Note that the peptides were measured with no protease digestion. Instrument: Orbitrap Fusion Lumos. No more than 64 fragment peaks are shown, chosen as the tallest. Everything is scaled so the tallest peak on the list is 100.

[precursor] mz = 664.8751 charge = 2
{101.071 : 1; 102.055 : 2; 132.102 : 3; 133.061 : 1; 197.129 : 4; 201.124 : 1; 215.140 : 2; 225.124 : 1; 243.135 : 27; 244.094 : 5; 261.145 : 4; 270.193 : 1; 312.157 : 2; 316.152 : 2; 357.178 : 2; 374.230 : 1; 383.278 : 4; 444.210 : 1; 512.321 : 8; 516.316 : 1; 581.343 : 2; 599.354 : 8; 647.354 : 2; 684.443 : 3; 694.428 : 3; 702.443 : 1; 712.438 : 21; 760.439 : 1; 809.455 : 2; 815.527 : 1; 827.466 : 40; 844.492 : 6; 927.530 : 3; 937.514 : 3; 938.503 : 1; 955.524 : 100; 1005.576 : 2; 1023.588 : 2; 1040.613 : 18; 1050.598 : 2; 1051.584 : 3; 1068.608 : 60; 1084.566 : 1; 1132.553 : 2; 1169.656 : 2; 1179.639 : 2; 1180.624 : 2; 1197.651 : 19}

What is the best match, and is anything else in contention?
RLLESLDQLEL
Probability correct: 99%

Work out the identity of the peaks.
101.071 Q immonium
102.055 E immonium
132.102 y1
201.124 int. SL
243.135 y2-H2O
244.094 int. DQ
261.145 y2
270.193 b2
316.152 int. SLD
357.178 int. LDQ
374.230 y3
383.278 b3
444.210 int. SLDQ
512.321 b4
581.343 b5-H2O
599.354 b5
684.443 a6
694.428 b6-H2O
712.438 b6
809.455 b7-H2O
827.466 b7
927.530 a8
937.514 b8-H2O
938.503 b8-NH3
955.524 b8
1040.613 a9
1050.598 b9-H2O
1051.584 b9-NH3
1068.608 b9
1169.656 a10
1179.639 b10-H2O
1180.624 b10-NH3
1197.651 b10

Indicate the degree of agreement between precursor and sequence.
Calc. m/z 664.8746, error +0.7 ppm.

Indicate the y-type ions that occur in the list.
y1, y2 and y3.

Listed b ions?
b2, b3, b4, b5, b6, b7, b8, b9 and b10.

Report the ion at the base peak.
Peak at m/z 955.524, assigned b8: the first 8 residues (RLLESLDQ), charge 1+.